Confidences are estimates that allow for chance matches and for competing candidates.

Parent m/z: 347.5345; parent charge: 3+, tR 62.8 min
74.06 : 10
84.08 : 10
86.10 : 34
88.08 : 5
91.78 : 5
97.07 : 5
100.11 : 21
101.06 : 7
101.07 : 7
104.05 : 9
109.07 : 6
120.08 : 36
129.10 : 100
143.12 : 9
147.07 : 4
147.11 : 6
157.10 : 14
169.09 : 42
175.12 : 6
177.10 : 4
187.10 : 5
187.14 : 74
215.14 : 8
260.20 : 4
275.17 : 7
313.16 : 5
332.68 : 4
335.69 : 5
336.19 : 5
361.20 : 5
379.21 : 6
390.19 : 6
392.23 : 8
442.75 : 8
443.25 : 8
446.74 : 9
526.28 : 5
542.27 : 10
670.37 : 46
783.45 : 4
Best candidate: GVTLGFRYK
Confidence in the match: near certain
Mods: none
Chemical formula: C49H77N13O12
Matched intensity: 66%
Backbone bonds with an ion: 4 of 8
Protein's organism: Mus musculus
Observed mass: 1039.582 Da
Peak assignments:
74.06 : 10 "y1++"
84.08 : 10 "immonium K-NH3"
86.10 : 34 "immonium L/I"
88.08 : 5 "?"
91.78 : 5 "?"
97.07 : 5 "?"
100.11 : 21 "?"
101.06 : 7 "?"
101.07 : 7 "?"
104.05 : 9 "?"
109.07 : 6 "?"
120.08 : 36 "immonium F"
129.10 : 100 "a2+"
143.12 : 9 "?"
147.07 : 4 "?"
147.11 : 6 "y1+"
157.10 : 14 "b2+"
169.09 : 42 "?"
175.12 : 6 "?"
177.10 : 4 "?"
187.10 : 5 "?"
187.14 : 74 "int. TL-CO"
215.14 : 8 "int. TL"
260.20 : 4 "?"
275.17 : 7 "?"
313.16 : 5 "?"
332.68 : 4 "?"
335.69 : 5 "y5++"
336.19 : 5 "?"
361.20 : 5 "int. GFR"
379.21 : 6 "?"
390.19 : 6 "?"
392.23 : 8 "y6++"
442.75 : 8 "y7++"
443.25 : 8 "y7++ isotope"
446.74 : 9 "?"
526.28 : 5 "?"
542.27 : 10 "?"
670.37 : 46 "y5+"
783.45 : 4 "y6+"

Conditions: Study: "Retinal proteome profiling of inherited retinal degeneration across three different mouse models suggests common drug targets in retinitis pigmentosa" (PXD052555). The sample is from Mus musculus. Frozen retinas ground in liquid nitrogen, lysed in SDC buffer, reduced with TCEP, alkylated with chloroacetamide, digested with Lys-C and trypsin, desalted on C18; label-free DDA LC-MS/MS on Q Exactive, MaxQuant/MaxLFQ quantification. The sample was digested using trypsin. Tandem mass spectra were obtained on Q Exactive by means of HCD fragmentation.